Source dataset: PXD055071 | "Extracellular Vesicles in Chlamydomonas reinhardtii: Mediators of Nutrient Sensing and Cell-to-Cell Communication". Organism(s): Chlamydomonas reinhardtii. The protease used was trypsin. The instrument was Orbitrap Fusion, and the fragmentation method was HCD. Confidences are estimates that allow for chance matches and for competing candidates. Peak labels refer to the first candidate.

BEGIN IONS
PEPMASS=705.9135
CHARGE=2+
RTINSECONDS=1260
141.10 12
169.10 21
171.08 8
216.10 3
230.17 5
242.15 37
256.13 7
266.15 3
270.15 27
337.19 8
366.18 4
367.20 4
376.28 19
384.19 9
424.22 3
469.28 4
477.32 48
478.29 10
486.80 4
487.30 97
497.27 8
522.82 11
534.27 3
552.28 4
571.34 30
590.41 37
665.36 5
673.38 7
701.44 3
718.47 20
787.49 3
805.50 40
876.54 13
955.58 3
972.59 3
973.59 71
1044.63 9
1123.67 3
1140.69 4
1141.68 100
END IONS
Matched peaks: 376.28 = y_1 +K(+229.16), 477.32 = y_2 +T, 590.41 = y_3 +L, 718.47 = y_4 +Q, 805.50 = y_5 +S, 876.54 = y_6 +A, 973.59 = y_7 +P, 487.30 = y_7²⁺, 1044.63 = y_8 +A, 522.82 = y_8²⁺, 1141.68 = y_9 +P, 571.34 = y_9²⁺, 171.08 = b_2 +(+42.01)-AG, 270.15 = b_3 +V, 367.20 = b_4 +P, 701.44 = y_4-NH3, 787.49 = y_5-H2O, 955.58 = y_7-H2O, 1123.67 = y_9-H2O, 242.15 = a_3, 141.10 = int PA-CO, 169.10 = int PA, 216.10 = int SQ, 256.13 = int PAS, 266.15 = int PAP, 337.19 = int PAPA, 384.19 = int PASQ, 424.22 = int PAPAS, 497.27 = int PASQL, 552.28 = int PAPASQ, 230.17 = intact tag
Peptide: (+42.01)-AGVPAPASQLTK(+229.16)
Reliability: high, 99%
Elemental formula: C60[13C]4H108N15[15N]O19; Calculated mass: 1409.8081 Da; Mass error: +3.1 ppm; Share of listed intensity explained: 94%; Cleavages seen: 10 of 11; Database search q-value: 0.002; Source protein: Phototropin (PHOT, Q8LPD9); Protein's organism: Chlamydomonas reinhardtii; Measured neutral mass: 1409.812 Da